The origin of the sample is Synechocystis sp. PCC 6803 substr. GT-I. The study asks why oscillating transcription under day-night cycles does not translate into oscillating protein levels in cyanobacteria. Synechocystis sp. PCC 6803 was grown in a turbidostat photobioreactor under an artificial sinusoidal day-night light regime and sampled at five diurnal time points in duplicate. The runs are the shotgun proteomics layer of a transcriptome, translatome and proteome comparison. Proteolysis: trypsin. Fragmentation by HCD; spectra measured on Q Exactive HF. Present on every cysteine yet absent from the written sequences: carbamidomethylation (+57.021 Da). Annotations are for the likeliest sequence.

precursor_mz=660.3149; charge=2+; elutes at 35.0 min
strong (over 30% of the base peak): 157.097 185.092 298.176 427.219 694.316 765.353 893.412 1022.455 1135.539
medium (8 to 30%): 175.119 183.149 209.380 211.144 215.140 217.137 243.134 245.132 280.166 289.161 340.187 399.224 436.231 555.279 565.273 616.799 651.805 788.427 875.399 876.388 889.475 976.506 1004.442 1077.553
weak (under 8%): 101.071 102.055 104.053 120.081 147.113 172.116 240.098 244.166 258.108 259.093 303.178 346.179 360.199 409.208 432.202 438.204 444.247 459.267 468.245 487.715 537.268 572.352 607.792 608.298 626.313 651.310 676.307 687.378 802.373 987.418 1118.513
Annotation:
y1 +R: 175.119
y2 +N: 289.161
y3 +F: 436.231
y4 +E: 565.273
y5 +E: 694.316
y6 +A: 765.353
y7 +Q: 893.412
y8 +E: 1022.455
y9 +L: 1135.539
y10²⁺ +P: 616.799
b2 +SP: 185.092
b3 +L: 298.176
b4 +E: 427.219
b5 +Q: 555.279
b6 +A: 626.313
y5-H2O: 676.307
y7-H2O: 875.399
y7-NH3: 876.388
y7-H2O²⁺: 438.204
y8-H2O: 1004.442
y9-NH3: 1118.513
y10-H2O²⁺: 607.792
b3-H2O: 280.166
b4-H2O: 409.208
b5-H2O: 537.268
b6-H2O: 608.298
a2: 157.097
a4: 399.224
parent-H2O²⁺: 651.310
parent-NH3²⁺: 651.805
int. PL-CO: 183.149
int. PL: 211.144
int. LE-CO: 215.140
int. EQ-H2O: 240.098
int. LE: 243.134
int. EQ: 258.108
int. EE: 259.093
int. PLE: 340.187
int. PLEQ: 468.245
immonium Q: 101.071
immonium E: 102.055
immonium F: 120.081
Interpretation: SPLEQAEEFNR 99%
Formula: C56H86N16O21
Mass error: -0.1 ppm
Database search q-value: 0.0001
Protein: Methionine--tRNA ligase (metG, Q55729)
Residues whose order the peaks leave open: none